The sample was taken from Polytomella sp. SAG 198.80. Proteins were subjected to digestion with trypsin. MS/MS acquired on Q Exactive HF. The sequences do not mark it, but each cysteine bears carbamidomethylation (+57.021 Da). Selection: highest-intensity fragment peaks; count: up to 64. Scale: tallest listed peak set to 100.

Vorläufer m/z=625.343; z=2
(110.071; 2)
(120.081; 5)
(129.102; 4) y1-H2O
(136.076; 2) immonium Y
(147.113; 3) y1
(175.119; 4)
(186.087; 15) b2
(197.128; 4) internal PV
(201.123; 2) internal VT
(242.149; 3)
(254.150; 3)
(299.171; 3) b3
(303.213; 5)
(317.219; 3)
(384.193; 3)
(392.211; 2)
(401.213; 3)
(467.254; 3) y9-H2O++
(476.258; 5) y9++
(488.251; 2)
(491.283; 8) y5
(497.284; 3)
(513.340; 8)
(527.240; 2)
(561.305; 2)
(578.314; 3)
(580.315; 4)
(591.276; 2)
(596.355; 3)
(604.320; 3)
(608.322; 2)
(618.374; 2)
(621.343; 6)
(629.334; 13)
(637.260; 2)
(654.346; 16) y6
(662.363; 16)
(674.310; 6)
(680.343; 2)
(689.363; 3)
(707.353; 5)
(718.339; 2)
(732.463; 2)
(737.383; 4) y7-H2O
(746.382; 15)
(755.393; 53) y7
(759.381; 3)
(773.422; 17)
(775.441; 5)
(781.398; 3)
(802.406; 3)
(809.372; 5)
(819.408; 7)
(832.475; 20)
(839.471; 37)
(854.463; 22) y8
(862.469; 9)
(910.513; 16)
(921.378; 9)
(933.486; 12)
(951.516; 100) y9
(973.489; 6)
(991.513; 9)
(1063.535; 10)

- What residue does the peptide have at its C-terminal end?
  K = lysine.

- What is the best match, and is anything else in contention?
  ANLPVTYGSSIK (very high)

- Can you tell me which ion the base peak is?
  The ion y9 accounts for m/z 951.516: the last 9 residues (PVTYGSSIK), charge 1+.